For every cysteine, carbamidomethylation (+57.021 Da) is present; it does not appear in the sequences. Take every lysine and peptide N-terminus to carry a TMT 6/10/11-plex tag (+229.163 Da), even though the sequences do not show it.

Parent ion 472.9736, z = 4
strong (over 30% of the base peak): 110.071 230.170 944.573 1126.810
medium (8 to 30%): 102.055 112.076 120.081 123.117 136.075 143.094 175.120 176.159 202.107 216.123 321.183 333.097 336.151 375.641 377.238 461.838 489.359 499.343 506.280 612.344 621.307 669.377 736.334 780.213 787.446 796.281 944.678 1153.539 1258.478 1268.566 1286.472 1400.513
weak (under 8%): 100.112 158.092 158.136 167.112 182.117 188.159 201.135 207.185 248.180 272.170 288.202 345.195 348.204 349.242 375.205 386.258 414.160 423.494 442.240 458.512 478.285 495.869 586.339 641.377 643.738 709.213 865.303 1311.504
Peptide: FEDDYYGENIK with a calcium ion in place of two protons (+37.947 Da); the site is not settled
ID confidence: probable
Alternative assignments: nothing close
Source protein: Presequence translocated-associated motor subunit PAM17, mitochondrial (NEMVEDRAFT_v1g243333, A7S783)
Residues: 194-204
Taxon: Nematostella vectensis
Neutral mass: 1887.865 Da
Annotated peaks: 102.055 immonium E, 120.081 immonium F, 136.075 immonium Y, 230.170 cleaved tag, 349.242 a1, 377.238 b1, 478.285 a2, 489.359 y2, 506.280 b2, 621.307 b3, 736.334 b4, 1153.539 y7, 1258.478 a8, 1268.566 y8, 1286.472 b8, 1400.513 b9

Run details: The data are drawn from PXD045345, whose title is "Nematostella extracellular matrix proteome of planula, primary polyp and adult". Organism of origin: Nematostella vectensis. The sample: material: decellularized mesoglea (extracellular matrix). The proteins were cleaved with trypsin. Mass spectrometer used: Q Exactive.